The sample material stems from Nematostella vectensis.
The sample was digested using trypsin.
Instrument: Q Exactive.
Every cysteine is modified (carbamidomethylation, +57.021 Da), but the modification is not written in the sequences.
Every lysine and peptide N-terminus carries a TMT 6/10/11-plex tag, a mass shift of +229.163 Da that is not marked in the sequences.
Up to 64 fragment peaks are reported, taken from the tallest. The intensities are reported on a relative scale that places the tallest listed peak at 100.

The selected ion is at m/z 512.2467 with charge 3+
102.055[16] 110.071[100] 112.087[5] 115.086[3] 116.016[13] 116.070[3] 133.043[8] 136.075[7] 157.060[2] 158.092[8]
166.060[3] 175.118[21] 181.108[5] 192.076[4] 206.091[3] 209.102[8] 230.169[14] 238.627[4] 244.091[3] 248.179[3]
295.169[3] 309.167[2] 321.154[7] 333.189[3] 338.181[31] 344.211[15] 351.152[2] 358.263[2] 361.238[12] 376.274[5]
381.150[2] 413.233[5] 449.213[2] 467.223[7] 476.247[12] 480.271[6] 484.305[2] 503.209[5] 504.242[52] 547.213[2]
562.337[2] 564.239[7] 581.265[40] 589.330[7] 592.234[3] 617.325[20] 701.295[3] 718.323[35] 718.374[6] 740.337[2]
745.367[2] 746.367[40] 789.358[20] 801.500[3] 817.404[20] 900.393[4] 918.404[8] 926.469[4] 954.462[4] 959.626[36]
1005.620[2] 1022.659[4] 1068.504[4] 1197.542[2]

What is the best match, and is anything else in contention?
NCLEAHNEYR
How sure: very high
Close rivals: none close

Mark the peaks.
175.118 is y1; 338.181 is y2; 467.223 is y3; 581.265 is y4; 718.323 is y5; 789.358 is y6; 918.404 is y7; 344.211 is b1; 504.242 is b2; 617.325 is b3; 746.367 is b4; 817.404 is b5; 954.462 is b6; 1068.504 is b7; 1197.542 is b8; 158.092 is y1-NH3; 321.154 is y2-NH3; 449.213 is y3-H2O; 564.239 is y4-NH3; 701.295 is y5-NH3; 351.152 is y5-NH3 2+; 900.393 is y7-H2O; 476.247 is a2; 589.330 is a3; 718.374 is a4; 926.469 is a6; 181.108 is internal AH-CO; 209.102 is internal AH; 244.091 is internal NE; 381.150 is internal HNE; 102.055 is imm E; 110.071 is imm H; 112.087 is imm R-NH3; 133.043 is imm C(cam); 136.075 is imm Y; 230.169 is tag ion